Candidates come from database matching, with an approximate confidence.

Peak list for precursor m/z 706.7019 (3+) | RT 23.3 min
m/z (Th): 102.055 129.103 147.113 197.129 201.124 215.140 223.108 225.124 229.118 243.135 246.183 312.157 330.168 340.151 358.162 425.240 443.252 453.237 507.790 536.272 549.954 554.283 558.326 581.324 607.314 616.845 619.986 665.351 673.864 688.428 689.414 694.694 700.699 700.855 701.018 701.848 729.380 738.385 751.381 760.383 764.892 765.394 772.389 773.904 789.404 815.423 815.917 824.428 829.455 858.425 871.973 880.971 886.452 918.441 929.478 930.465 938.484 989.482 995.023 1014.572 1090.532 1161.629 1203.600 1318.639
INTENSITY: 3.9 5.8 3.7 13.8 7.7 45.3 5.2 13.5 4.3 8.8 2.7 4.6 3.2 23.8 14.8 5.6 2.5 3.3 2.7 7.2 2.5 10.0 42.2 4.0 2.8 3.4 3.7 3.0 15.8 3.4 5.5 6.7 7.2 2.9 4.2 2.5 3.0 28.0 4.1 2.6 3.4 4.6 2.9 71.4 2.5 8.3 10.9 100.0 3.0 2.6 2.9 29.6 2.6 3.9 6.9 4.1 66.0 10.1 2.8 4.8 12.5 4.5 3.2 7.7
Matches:
#1 ELDLTAENAFGKRDPSQVK | confident, 99%
Modified residues: none
Molecular formula: C91H148N26O32
Error: +4.0 ppm
Intensity explained: 82%
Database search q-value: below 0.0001
From protein: peptidylprolyl isomerase (slyD, Q6LZQ2)
Residues: 70-88
Protein's organism: Methanococcus maripaludis
Peak assignments:
ion	m/z
a1	102.055
y1-H2O	129.103
y1	147.113
internal LD-CO	201.124
a2	215.140
b2-H2O	225.124
internal LD	229.118
b2	243.135
y2	246.183
a3	330.168
b3-H2O	340.151
b3	358.162
internal LDLT	443.252
b4-H2O	453.237
y9²⁺	507.790
b5-H2O	554.283
y5	558.326
y10²⁺	581.324
y11²⁺	616.845
y12-NH3²⁺	665.351
y12²⁺	673.864
precursor-H2O³⁺	700.699
precursor-NH3³⁺	701.018
y13-H2O²⁺	729.380
y13²⁺	738.385
y14-H2O²⁺	764.892
y14-NH3²⁺	765.394
y14²⁺	773.904
y15-H2O²⁺	815.423
y15-NH3²⁺	815.917
y15²⁺	824.428
y7	829.455
y16-H2O²⁺	871.973
y16²⁺	880.971
y17-H2O²⁺	929.478
y17²⁺	938.484
y18²⁺	995.023
y9	1014.572

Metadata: The study's record names Nitratidesulfovibrio vulgaris str. Hildenborough and Methanococcus maripaludis S2. Experimental condition: treatment: monoculture; material: whole cells; medium: CCMA medium, anaerobic, 37 °C; time: stationary phase. Digest: trypsin. The mass spectrometer used was Orbitrap Exploris 480, with HCD as the fragmentation method.